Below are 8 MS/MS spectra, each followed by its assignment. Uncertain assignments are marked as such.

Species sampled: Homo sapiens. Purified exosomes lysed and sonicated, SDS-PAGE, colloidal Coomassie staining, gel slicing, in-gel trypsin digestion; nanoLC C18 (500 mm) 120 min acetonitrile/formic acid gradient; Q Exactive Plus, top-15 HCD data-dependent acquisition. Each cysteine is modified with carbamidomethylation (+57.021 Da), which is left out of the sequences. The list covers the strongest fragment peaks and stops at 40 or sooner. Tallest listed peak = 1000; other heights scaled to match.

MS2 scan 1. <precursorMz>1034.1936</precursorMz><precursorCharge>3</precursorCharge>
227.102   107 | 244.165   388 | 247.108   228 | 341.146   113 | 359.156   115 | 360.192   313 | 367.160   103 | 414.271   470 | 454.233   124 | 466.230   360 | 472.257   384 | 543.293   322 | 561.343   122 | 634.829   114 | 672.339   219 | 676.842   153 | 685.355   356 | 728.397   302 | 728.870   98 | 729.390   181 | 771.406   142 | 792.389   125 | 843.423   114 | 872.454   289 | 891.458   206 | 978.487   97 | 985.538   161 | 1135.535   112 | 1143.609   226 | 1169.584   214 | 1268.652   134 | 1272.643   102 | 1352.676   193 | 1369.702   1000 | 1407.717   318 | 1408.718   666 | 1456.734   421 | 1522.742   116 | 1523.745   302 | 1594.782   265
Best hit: no peptide assigned

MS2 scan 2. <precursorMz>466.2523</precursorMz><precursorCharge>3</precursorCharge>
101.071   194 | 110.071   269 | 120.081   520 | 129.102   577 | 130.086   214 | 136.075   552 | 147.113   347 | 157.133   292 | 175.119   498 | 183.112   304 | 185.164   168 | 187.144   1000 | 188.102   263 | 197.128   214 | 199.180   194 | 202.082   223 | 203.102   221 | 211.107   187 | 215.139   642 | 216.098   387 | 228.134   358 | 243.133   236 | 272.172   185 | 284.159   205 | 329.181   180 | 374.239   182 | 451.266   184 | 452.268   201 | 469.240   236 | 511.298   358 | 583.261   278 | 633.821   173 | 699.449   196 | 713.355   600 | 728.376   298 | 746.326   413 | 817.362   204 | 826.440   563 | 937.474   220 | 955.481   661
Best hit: unassigned

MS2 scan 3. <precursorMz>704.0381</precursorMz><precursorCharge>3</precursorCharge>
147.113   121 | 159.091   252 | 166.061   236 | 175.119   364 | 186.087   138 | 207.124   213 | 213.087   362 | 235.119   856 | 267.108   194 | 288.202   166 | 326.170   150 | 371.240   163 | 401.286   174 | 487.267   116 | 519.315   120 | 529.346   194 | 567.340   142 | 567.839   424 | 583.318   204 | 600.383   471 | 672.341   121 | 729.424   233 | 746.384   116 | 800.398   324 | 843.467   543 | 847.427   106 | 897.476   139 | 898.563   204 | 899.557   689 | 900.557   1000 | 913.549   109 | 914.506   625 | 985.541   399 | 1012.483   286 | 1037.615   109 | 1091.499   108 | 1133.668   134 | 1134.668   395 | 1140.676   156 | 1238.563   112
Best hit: unidentified

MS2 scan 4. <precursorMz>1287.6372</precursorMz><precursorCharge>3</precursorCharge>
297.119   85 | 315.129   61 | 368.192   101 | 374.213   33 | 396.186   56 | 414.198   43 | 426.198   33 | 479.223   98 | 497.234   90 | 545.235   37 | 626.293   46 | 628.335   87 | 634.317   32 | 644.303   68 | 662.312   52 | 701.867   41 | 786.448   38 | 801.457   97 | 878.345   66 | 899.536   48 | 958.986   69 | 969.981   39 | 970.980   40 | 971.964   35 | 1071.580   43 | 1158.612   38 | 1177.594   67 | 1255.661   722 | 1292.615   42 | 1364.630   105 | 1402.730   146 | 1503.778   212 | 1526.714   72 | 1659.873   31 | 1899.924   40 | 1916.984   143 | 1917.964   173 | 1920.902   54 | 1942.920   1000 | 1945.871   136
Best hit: no reliable match

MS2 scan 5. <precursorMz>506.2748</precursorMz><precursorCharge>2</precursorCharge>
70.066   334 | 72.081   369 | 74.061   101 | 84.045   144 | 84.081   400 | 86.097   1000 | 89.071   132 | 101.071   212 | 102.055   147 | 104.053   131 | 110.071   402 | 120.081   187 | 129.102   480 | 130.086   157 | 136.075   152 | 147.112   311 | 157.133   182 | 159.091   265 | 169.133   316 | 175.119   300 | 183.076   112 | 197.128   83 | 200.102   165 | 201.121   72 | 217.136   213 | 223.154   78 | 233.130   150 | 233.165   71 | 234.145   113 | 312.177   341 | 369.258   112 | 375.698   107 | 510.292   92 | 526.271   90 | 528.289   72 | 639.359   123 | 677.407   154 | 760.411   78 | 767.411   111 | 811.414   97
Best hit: no peptide assigned

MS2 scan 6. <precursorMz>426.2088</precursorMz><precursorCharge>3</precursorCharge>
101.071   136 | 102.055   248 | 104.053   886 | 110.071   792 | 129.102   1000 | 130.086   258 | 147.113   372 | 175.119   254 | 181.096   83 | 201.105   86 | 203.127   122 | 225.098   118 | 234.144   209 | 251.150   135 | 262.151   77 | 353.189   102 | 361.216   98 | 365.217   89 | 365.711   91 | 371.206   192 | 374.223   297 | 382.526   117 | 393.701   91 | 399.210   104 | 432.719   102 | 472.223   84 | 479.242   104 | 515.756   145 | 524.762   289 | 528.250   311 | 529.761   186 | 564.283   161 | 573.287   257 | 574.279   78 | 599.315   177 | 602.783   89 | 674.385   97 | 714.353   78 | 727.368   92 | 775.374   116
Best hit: no peptide assigned

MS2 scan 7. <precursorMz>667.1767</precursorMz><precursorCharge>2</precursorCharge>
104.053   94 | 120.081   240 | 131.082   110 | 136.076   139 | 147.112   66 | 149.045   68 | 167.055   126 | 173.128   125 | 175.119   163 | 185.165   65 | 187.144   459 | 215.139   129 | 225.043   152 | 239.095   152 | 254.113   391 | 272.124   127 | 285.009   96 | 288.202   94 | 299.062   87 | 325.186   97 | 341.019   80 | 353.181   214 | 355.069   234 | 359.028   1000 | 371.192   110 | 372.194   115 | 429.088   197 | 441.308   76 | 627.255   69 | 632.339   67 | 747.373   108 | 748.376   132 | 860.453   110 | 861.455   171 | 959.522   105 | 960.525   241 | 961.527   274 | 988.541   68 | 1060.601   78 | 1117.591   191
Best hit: no peptide assigned

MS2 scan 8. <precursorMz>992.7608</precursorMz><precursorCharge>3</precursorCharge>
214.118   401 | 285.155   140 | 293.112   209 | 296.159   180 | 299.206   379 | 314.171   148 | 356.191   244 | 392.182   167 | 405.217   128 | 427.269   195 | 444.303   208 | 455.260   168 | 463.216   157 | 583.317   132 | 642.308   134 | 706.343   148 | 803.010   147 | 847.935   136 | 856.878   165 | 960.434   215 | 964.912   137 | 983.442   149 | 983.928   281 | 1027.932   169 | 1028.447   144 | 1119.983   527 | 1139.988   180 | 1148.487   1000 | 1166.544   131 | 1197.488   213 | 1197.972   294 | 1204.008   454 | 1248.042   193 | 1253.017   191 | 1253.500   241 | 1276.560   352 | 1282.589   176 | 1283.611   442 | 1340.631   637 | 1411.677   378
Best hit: unidentified